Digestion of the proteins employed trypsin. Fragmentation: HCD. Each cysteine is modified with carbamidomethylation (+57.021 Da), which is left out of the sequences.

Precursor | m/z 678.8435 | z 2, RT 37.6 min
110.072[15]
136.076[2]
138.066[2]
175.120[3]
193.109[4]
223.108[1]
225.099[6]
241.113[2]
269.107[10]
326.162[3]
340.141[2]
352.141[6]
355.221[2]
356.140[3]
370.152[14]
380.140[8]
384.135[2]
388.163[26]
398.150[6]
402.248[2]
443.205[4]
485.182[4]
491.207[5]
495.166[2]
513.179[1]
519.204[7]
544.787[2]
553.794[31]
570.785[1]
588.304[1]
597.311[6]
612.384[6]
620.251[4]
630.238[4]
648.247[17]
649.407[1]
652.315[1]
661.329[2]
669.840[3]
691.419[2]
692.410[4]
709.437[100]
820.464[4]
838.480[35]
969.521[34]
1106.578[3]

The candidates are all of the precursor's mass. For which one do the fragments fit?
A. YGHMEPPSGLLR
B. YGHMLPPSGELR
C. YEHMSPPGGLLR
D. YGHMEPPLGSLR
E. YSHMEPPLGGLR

Option: E; peptide: YSHMEPPLGGLR. Tally of matched b and y ions: 2 for A, 2 for B, 6 for C, 2 for D and 13 for E.

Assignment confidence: near certain, 99%
Ion assignments: y(1)+ 175.120, y(4)+ 402.248, y(6)+ 612.384, y(7)+ 709.437, y(7)++ 355.221, y(8)+ 838.480, y(9)+ 969.521, y(10)+ 1106.578, y(10)++ 553.794, y(11)++ 597.311, b(3)+ 388.163, b(4)+ 519.204, b(5)+ 648.247, y(7)-NH3+ 692.410, y(8)-H2O+ 820.464, y(10)-H2O++ 544.787, y(11)-H2O++ 588.304, b(3)-H2O+ 370.152, b(5)-H2O+ 630.238, a(2)+ 223.108, a(4)+ 491.207, a(5)+ 620.251, p-H2O++ 669.840, SH internal 225.099, HM-CO internal 241.113, HM internal 269.107, SHM internal 356.140, HME-H2O internal 380.140, HME internal 398.150, SHME internal 485.182, imm. H 110.072, imm. Y 136.076